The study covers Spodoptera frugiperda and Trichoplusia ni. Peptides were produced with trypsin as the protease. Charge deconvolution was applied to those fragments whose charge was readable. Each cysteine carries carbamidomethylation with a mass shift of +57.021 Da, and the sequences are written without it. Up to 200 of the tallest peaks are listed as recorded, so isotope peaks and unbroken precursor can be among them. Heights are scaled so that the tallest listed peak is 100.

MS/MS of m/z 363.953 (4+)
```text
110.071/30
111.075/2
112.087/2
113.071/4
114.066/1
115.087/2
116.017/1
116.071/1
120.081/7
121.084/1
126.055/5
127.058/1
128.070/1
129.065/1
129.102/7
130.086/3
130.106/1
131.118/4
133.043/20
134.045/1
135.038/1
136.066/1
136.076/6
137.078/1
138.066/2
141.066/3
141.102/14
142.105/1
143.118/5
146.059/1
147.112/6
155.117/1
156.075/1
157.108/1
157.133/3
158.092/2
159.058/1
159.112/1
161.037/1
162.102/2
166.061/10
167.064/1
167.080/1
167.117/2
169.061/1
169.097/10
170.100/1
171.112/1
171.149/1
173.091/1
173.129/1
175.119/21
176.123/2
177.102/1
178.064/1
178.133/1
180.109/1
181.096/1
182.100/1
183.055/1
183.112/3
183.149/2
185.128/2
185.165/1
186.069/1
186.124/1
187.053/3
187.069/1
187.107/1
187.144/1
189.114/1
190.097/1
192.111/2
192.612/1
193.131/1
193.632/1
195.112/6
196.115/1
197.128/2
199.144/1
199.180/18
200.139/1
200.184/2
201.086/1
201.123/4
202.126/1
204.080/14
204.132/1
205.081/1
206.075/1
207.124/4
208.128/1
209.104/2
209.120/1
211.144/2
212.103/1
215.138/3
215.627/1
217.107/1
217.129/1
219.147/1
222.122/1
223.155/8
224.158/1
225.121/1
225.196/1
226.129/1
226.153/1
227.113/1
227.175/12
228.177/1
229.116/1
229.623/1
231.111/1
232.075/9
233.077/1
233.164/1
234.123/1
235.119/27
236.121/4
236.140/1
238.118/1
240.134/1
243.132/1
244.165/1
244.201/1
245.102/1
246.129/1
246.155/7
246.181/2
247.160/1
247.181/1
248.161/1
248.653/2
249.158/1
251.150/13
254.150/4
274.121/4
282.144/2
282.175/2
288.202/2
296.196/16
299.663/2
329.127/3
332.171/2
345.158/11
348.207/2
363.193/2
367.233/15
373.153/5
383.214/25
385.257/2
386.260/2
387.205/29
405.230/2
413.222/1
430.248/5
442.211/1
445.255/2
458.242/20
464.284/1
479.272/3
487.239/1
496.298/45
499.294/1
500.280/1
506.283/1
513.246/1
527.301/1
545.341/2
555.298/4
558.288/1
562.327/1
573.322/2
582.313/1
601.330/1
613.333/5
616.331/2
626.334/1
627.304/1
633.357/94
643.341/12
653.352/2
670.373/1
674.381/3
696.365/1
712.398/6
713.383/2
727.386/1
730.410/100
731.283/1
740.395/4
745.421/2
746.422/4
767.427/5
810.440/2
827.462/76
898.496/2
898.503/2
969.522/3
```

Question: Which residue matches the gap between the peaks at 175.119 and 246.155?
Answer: A gap of 71.036 fits alanine (A), residue mass 71.037.

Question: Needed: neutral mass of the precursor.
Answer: 1451.783 Da, the result of (m/z minus 1.00728) times 4.

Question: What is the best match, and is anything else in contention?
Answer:
#1 LLCAPAPPHLHAR - near certain, 99%

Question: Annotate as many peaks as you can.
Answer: 175.119 [y1], 246.155 [y2], 383.214 [y3], 192.111 [y3++], 496.298 [y4], 248.653 [y4++], 633.357 [y5], 730.410 [y6], 827.462 [y7], 898.503 [y8], 227.175 [b2], 387.205 [b3], 458.242 [b4], 555.298 [b5], 626.334 [b6], 157.108 [y1-H2O], 158.092 [y1-NH3], 479.272 [y4-NH3], 616.331 [y5-NH3], 713.383 [y6-NH3], 810.440 [y7-NH3], 199.180 [a2], 430.248 [a4], 527.301 [a5], 141.102 [int AP-CO], 167.117 [int PP-CO], 169.097 [int AP], 195.112 [int PP], 204.080 [int CA-CO], 207.124 [int PH-CO], 209.104 [int HA], 223.155 [int HL-CO], 232.075 [int CA], 235.119 [int PH], 240.134 [int APA], 246.129 [int LC-CO], 251.150 [int HL], 274.121 [int LC], 329.127 [int CAP], 332.171 [int PPH], 345.158 [int LCA], 442.211 [int LCAP], 445.255 [int PPHL], 582.313 [int PPHLH], 653.352 [int PPHLHA], 110.071 [imm(H)], 112.087 [imm(R-NH3)], 133.043 [imm(C(cam))], 111.075 [imm(H) 13C], 134.045 [imm(C(cam)) 13C], 142.105 [int AP-CO 13C], 170.100 [int AP 13C], 176.123 [y1 13C], 192.612 [y3++ 13C], 196.115 [int PP 13C], 200.184 [a2 13C], 205.081 [int CA-CO 13C], 208.128 [int PH-CO 13C], 224.158 [int HL-CO 13C], 228.177 [b2 13C], 233.077 [int CA 13C], 236.121 [int PH 13C], 247.160 [y2 13C], 249.158 [y4++ 13C]

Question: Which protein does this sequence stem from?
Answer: Protein purity of essence isoform X1 (LOC118262946, A0A9R0DUV4, Spodoptera frugiperda), residues 2577 to 2589; the same sequence is also encoded elsewhere (other genes: 3).